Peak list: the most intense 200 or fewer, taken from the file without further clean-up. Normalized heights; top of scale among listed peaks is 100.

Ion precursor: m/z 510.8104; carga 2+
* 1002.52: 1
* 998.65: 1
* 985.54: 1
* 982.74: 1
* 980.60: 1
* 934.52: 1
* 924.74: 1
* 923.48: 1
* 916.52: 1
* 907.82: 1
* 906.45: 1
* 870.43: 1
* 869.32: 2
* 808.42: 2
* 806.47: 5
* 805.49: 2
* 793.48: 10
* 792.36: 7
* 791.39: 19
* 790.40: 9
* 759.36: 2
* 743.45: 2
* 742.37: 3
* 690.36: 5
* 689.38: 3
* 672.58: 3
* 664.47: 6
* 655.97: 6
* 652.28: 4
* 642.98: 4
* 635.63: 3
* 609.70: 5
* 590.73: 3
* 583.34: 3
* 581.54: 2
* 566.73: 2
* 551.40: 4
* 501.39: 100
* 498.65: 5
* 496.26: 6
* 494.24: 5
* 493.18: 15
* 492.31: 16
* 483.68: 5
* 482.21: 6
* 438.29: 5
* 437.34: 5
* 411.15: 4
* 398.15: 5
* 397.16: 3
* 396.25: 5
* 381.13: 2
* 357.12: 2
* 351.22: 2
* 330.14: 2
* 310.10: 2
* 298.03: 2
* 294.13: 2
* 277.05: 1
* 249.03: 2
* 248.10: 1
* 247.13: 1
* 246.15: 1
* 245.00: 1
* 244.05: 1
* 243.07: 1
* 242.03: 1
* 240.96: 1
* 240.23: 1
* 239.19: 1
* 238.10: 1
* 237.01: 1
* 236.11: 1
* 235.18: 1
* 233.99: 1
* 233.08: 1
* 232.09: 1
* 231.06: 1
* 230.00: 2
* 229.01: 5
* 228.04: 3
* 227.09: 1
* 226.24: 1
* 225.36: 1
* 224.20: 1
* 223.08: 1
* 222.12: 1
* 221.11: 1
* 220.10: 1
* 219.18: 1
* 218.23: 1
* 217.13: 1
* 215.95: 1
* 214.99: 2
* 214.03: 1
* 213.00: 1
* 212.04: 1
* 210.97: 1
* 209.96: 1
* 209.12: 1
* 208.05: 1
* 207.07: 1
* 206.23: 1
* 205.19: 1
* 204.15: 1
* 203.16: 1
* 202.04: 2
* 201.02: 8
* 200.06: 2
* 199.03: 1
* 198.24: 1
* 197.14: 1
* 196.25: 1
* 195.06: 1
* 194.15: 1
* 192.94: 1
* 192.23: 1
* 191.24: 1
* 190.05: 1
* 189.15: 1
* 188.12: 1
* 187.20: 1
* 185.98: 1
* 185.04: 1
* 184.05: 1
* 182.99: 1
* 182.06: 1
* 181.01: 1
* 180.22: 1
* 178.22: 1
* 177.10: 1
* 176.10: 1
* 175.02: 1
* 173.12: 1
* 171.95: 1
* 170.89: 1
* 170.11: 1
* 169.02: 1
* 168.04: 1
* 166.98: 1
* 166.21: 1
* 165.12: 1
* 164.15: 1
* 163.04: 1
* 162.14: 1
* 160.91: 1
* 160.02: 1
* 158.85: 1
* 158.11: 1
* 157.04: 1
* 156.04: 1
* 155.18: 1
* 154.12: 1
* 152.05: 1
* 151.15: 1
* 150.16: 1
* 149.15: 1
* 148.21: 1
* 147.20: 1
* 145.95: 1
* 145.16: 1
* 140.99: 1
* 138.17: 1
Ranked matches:
1. NLELLSVAR[Label:13C(6)] (almost certain)
Monoisotopic mass: 1019.6071 Da | Explained intensity: 35% | Residues whose order the peaks leave open: N1-L2, S6-R9
What each peak is: b2 at 228.04, b3 at 357.12, prec-H2O++ at 501.39, y5 at 551.40, b5 at 583.34, b6-H2O at 652.28, y6 at 664.47, y7 at 793.48

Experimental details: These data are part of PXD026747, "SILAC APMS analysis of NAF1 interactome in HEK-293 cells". The analysed material came from Homo sapiens. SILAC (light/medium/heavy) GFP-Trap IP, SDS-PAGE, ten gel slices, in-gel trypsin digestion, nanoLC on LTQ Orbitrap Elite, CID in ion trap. Peptides were produced with trypsin as the protease. The instrument used was LTQ Orbitrap Elite. Fragment tolerance: 0.5 m/z.